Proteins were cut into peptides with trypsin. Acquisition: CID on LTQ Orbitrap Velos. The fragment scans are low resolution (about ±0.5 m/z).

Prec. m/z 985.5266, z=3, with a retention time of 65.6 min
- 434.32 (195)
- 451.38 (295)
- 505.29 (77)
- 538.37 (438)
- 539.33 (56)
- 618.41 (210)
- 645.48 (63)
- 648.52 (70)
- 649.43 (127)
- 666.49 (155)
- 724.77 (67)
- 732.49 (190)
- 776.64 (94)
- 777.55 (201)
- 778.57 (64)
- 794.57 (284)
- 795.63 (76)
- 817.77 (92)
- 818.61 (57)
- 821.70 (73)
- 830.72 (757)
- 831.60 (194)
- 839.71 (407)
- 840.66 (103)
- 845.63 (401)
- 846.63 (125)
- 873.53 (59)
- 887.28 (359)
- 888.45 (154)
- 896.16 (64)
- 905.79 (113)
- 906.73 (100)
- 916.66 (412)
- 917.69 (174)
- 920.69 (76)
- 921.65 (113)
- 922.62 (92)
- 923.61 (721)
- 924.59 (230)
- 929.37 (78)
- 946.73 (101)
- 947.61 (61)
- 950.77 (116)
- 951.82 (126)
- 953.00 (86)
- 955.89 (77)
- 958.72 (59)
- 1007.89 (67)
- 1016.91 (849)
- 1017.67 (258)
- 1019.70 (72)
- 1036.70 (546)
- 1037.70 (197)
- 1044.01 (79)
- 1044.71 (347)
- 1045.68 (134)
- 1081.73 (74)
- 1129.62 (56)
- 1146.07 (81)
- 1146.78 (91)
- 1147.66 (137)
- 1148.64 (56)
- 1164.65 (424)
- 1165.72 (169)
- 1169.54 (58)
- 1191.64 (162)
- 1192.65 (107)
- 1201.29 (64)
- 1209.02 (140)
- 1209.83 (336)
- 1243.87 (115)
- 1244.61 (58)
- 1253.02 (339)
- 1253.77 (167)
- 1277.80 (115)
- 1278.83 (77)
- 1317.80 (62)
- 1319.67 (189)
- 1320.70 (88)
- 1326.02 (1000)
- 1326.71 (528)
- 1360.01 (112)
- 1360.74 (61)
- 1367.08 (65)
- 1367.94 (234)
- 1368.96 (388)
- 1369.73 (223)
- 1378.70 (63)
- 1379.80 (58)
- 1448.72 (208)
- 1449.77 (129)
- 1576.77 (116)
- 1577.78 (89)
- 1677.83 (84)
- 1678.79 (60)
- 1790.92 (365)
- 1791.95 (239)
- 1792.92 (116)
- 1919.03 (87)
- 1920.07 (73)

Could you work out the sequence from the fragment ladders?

With m/z 985.5266 and charge 3+, the precursor has a neutral mass of 2953.558 Da.

Stepping through the y ions from the C-terminus, beginning from water plus a proton (19.018):
y1 451.38: +432.36 = K(+304.21)
y2 538.37: +86.99 = S
y3 666.49: +128.12 = Q
y4 794.57: +128.08 = Q
y5 923.61: +129.04 = E
y6 1036.70: +113.09 = L/I
y7 1164.65: +127.95 = Q
y8 1277.80: +113.15 = L/I
Remainder from the last y ion to MH+: 1676.77 = an open gap

b series, N-terminal end first, starting from the mass of a proton (1.007):
b1 434.32: +433.31 = E with the terminal +304.21
b2 505.29: +70.97 = A
b3 618.41: +113.12 = L/I
b4 732.49: +114.08 = N
b5 845.63: +113.14 = L/I
b6 916.66: +71.03 = A
b7 1044.71: +128.05 = Q
b8 1191.64: +146.93 = tentatively F, or M(+15.99)
b9 1319.67: +128.03 = Q
b10 1448.72: +129.05 = E
b11 1576.77: +128.05 = Q
b12 1677.83: +101.06 = T
b13 1790.92: +113.09 = L/I
b14 1919.03: +128.11 = Q

Reading, N- to C-terminus: [+304.2054]-EALNLAQ(146.93 Da)QEQTLQLEQQSK[+304.2054] (unresolved stretches are given as masses). Mass does not tell L from I, so L stands for either.

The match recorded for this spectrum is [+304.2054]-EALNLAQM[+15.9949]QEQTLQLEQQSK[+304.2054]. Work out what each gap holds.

146.93 = M[+15.9949] (calculated 147.035)
Peptide mass: 2953.564 Da (calculated).

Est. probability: 99%
Identified fragments: 451.38 (y1); 538.37 (y2); 666.49 (y3); 794.57 (y4); 923.61 (y5); 1036.70 (y6); 1164.65 (y7); 1277.80 (y8); 434.32 (b1); 505.29 (b2); 618.41 (b3); 732.49 (b4); 845.63 (b5); 916.66 (b6); 1044.71 (b7); 1191.64 (b8); 1319.67 (b9); 1448.72 (b10); 1576.77 (b11); 1677.83 (b12); 839.71 (b12 2+); 1790.92 (b13); 896.16 (b13 2+); 1919.03 (b14); 1016.91 (b15 2+); 1253.02 (b19 2+); 648.52 (y3-H2O); 649.43 (y3-NH3); 776.64 (y4-H2O); 777.55 (y4-NH3); 1019.70 (y6-NH3); 1146.78 (y7-H2O); 1147.66 (y7-NH3); 873.53 (y12-H2O 2+); 830.72 (b12-H2O 2+); 887.28 (b13-H2O 2+); 1243.87 (b19-H2O 2+); 539.33 (y2 isotope); 778.57 (y4-NH3 isotope); 795.63 (y4 isotope); 846.63 (b5 isotope); 917.69 (b6 isotope); 924.59 (y5 isotope); 1037.70 (y6 isotope); 1045.68 (b7 isotope); 1148.64 (y7-NH3 isotope); 1165.72 (y7 isotope); 1192.65 (b8 isotope); 1278.83 (y8 isotope); 1320.70 (b9 isotope); 1449.77 (b10 isotope); 1577.78 (b11 isotope); 1678.79 (b12 isotope); 1791.95 (b13 isotope); 1920.07 (b14 isotope)